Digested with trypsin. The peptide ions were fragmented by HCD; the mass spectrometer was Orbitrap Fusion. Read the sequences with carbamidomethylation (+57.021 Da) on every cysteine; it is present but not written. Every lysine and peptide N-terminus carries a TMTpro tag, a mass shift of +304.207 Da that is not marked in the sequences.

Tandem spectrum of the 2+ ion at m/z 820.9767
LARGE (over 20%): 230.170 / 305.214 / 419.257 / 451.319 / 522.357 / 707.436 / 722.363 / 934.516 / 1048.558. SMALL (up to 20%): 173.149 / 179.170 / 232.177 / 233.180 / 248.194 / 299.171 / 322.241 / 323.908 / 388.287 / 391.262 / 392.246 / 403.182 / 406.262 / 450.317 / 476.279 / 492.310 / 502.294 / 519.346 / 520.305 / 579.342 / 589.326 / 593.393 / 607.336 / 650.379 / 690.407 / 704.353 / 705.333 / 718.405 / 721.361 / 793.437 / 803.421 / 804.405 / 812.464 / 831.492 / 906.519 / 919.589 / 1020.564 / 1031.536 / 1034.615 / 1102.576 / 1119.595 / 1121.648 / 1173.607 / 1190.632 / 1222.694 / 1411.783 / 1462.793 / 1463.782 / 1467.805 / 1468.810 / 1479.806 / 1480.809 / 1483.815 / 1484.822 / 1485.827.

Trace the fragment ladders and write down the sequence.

Taking the precursor at m/z 820.9767 with its charge of 2+, we get a neutral mass of 1639.939 Da.

The y ladder begins at 19.018 (water plus a proton) and is read from the C-terminus:
y1 451.319: +432.301 = K(+304.21)
y2 522.357: +71.038 = A
y3 593.393: +71.036 = A
y4 707.436: +114.043 = N
y6 919.589: +212.153 = a gap (could be L/I + V, in either order)
y7 1034.615: +115.026 = D
y8 1121.648: +87.033 = S
y9 1222.694: +101.046 = T
Step from the final y ion to the whole peptide (MH+): 418.25 = N with the terminal +304.21

b ions, from the N-terminus, starting at a proton (1.007):
b1 419.257: +418.250 = N with the terminal +304.21
b2 520.305: +101.048 = T
b3 607.336: +87.031 = S
b4 722.363: +115.027 = D
b6 934.516: +212.153 = a gap (could be L/I + V, in either order)
b7 1048.558: +114.042 = N
b8 1119.595: +71.037 = A
b9 1190.632: +71.037 = A
From the last b ion to the whole peptide (MH+, less water): 432.30 = K(+304.21)

Sequence with mass gaps: NTSD(212.153 Da)NAAK.

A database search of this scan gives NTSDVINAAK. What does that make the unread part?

212.153 Da is VI, whose residues add up to 212.152.
Calculated mass 1639.939 Da; observed 1639.939 Da.

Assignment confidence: 99%
Interpreted peaks: 451.319: y1+ +K, 522.357: y2+ +A, 593.393: y3+ +A, 707.436: y4+ +N, 919.589: y6+ +VI, 1034.615: y7+ +D, 1121.648: y8+ +S, 1222.694: y9+ +T, 419.257: b1+ +N, 520.305: b2+ +T, 607.336: b3+ +S, 722.363: b4+ +D, 934.516: b6+ +VI, 1048.558: b7+ +N, 1119.595: b8+ +A, 1190.632: b9+ +A, 690.407: y4-NH3+, 502.294: b2-H2O+, 589.326: b3-H2O+, 704.353: b4-H2O+, 705.333: b4-NH3+, 803.421: b5-H2O+, 804.405: b5-NH3+, 1031.536: b7-NH3+, 1102.576: b8-NH3+, 1173.607: b9-NH3+, 391.262: a1+, 492.310: a2+, 579.342: a3+, 906.519: a6+, 1020.564: a7+, 812.464: parent-NH3++, 299.171: internal-INA, 403.182: internal-TSDV, 305.214: tag ion